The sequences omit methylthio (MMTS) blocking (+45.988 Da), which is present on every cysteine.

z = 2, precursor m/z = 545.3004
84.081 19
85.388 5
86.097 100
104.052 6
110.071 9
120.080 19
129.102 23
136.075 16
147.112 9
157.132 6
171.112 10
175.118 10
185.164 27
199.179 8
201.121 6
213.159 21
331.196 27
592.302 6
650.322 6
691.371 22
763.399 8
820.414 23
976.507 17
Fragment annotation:
ion	m/z
y1 +K	147.112
y3 +PS	331.196
y5 +FN	592.302
y6 +V	691.371
y7 +E	820.414
y9 +GV	976.507
b2 +LG	171.112
y1-H2O	129.102
K-NH3 immonium	84.081
L/I immonium	86.097
F immonium	120.080
Top hit: LGVEVFNPSK - confident, 99%
Precursor mass error: -0.3 ppm
Bonds covered: 7 of 9
From protein: (R,R)-butanediol dehydrogenase (BDH1, P39714)
Position in protein: 233-242
Organism: Saccharomyces cerevisiae
Precursor neutral mass: 1088.586 Da
Stretches of unproven order: F6-N7, P8-S9

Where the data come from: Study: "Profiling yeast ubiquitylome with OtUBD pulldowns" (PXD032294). Sampled organism(s): Saccharomyces cerevisiae. Conditions of this sample: material: whole cell lysate, affinity pulldown eluate; medium: YPD; time: mid-exponential phase. The sample was digested using trypsin. The instrument used was Q Exactive.